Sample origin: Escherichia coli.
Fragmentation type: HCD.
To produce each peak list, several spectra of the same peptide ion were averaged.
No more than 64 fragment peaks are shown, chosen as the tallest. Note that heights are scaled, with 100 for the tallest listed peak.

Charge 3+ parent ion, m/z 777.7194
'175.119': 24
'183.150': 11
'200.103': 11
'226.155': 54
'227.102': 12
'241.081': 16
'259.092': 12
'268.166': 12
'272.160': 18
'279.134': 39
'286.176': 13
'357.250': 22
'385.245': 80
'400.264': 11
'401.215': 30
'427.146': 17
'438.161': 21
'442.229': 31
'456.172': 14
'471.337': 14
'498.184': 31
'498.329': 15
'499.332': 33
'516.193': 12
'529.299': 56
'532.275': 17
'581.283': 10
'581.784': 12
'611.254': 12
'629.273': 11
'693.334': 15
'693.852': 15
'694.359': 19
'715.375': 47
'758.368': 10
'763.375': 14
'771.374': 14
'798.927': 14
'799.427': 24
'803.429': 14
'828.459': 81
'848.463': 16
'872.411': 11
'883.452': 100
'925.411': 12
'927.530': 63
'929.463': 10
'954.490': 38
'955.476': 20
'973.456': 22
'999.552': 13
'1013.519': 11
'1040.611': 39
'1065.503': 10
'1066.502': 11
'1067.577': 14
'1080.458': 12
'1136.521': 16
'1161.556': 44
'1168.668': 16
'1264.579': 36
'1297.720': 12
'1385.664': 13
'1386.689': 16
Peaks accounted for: 268.166 int(PLG), 442.229 y8++, 529.299 y5+, 872.411 b8+, 883.452 y8+, 954.490 y9+, 973.456 b9+, 1065.503 y19-NH3++, 1067.577 y10+, 1136.521 b10+, 1264.579 b11+
Peptide: ALAMYHGQTYQIAPEQPLGDK
Confidence: 0.90
Cleavages seen: 7 of 20
Protein's organism: Escherichia coli
Order not fixed by the main ion series: A1-Q8, P14-Q16, P17-K21